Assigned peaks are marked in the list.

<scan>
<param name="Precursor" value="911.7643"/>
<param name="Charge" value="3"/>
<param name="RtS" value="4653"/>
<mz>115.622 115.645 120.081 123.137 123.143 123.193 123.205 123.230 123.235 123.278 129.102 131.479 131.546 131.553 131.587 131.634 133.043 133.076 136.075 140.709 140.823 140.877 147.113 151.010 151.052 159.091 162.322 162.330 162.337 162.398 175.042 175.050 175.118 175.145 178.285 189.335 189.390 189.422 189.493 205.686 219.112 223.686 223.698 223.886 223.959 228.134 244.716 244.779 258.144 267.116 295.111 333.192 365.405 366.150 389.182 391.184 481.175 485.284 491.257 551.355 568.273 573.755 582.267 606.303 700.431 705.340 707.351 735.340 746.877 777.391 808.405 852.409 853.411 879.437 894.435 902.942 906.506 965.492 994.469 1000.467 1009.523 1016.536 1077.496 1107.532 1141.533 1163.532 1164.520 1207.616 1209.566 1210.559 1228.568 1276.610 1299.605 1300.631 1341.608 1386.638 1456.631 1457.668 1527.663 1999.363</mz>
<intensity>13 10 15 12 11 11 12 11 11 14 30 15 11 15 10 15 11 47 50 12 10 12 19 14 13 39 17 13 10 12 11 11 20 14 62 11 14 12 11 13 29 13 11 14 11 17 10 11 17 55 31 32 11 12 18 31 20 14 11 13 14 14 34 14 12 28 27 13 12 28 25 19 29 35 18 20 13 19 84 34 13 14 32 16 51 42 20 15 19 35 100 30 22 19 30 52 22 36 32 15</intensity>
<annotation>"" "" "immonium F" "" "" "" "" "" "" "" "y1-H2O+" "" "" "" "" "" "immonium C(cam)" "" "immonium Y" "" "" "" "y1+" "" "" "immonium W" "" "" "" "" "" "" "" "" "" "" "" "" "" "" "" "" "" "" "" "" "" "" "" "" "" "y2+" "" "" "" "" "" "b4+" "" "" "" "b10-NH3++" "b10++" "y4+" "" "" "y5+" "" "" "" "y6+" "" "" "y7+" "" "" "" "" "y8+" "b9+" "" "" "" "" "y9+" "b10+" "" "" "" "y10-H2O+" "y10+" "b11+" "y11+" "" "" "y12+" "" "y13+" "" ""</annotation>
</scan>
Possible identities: {"KVAWSPC(+57.02)GNYLASASFDATTC(+57.02)IWK": "high"}
Mods: carbamidomethylation on C7 and carbamidomethylation on C21 | Matched intensity: 39% | Bonds covered: 15 of 23 | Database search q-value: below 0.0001 | From protein: Probable cytosolic iron-sulfur protein assembly protein CIAO1 (CIAO1, O76071) | Position in protein: 66-89 | Species: Homo sapiens | Observed mass: 2732.271 Da | Residues the ladder does not order: K1-W4, S5-N9, C21-I22

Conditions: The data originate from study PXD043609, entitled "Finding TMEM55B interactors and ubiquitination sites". Source species: Homo sapiens. Sample details: strain: U2OS; material: cells; genotype: overexpression of TMEM55B-GFP; extract: GFP immunoprecipitation, gel bands. The peptides come from proteins digested with trypsin. Acquisition: HCD on Orbitrap Fusion Lumos.